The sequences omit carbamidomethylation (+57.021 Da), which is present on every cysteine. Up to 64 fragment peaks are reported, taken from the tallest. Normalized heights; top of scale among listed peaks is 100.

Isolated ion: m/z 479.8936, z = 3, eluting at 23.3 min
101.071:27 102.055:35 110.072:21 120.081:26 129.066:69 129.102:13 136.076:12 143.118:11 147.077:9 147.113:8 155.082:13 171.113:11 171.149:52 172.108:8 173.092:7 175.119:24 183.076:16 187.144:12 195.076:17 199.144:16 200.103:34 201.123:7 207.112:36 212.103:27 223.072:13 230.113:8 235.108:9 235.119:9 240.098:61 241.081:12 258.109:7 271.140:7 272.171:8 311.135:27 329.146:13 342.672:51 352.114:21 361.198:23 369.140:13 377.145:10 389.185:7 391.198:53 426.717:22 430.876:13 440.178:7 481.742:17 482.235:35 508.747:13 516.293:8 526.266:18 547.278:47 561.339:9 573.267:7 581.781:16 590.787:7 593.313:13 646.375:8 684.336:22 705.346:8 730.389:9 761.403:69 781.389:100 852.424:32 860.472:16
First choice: EQEAQAPHWWR
P(correct): 99%
Precursor mass error: +0.3 ppm; From protein: Large ribosomal subunit protein mL38 (MRPL38, Q96DV4); Position in protein: 62-72; Taxon: Homo sapiens; Precursor neutral mass: 1436.659 Da
What each peak is: 101.07 = imm. Q, 102.06 = a1, 110.07 = imm. H, 172.11 = int. AQ-CO, 175.12 = y1, 200.10 = int. AQ, 230.11 = a2, 235.12 = int. PH, 240.10 = b2-H2O, 241.08 = b2-NH3, 258.11 = b2, 271.14 = int. AQA, 311.14 = int. QEA-H2O, 329.15 = int. QEA, 342.67 = y4++, 361.20 = y2, 369.14 = b3-H2O, 391.20 = y5++, 426.72 = y6++, 440.18 = b4-H2O, 482.24 = y7-NH3++, 526.27 = y8++, 547.28 = y3, 581.78 = y9-H2O++, 590.79 = y9++, 684.34 = y4, 781.39 = y5, 852.42 = y6

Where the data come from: Species sampled: Homo sapiens. Sample conditions: run type: fraction series; strain: Hep3B; material: cells; health: hepatocellular carcinoma; method: Q Exactive, data-dependent LC-MS/MS; fraction: fraction 3. Fragmentation = HCD.